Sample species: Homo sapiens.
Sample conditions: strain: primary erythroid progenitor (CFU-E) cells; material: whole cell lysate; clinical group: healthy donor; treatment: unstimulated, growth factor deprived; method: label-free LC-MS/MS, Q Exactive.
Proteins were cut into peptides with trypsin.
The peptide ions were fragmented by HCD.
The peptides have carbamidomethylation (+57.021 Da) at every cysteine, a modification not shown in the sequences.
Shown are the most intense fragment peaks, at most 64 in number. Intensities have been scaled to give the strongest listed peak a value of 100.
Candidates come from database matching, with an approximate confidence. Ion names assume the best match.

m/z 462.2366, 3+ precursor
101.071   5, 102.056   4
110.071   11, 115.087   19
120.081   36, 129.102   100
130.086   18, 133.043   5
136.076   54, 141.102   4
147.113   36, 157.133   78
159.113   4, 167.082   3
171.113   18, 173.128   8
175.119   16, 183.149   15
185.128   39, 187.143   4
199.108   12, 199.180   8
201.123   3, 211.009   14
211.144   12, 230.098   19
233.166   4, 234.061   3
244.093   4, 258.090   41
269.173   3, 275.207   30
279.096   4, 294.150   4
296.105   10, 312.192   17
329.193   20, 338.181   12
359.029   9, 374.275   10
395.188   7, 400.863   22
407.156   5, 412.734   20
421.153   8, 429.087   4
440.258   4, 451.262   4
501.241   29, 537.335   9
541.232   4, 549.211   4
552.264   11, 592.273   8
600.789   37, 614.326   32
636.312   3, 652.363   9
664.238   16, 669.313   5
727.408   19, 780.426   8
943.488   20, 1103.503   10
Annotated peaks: {"147.113": "y1 +K", "275.207": "y2 +K", "374.275": "y3 +V", "537.335": "y4 +Y", "269.173": "y4^2", "652.363": "y5 +D", "780.426": "y6 +Q", "943.488": "y7 +Y", "552.264": "y8^2 +C", "600.789": "y9^2 +P", "400.863": "y9^3", "636.312": "y10^2 +A", "185.128": "b2 +IA", "129.102": "y1-18", "130.086": "y1-17", "592.273": "y9-17^2", "157.133": "a2", "407.156": "int(YQD)", "421.153": "int(PCY)", "549.211": "int(PCYQ)", "664.238": "int(PCYQD)", "101.071": "imm Q", "133.043": "imm C(cam)", "136.076": "imm Y"}
Candidates, best first: {"IAPCYQDYVKK": "near certain, 99%"}
Modified residues: only the fixed ones
Elemental formula: C63H97N15O18S
Calculated monoisotopic mass: 1383.6857 Da
Error: +1.7 ppm
Share of listed intensity explained: 53%
Bond coverage: 10 of 10
Taxon: Homo sapiens
Precursor neutral mass: 1383.688 Da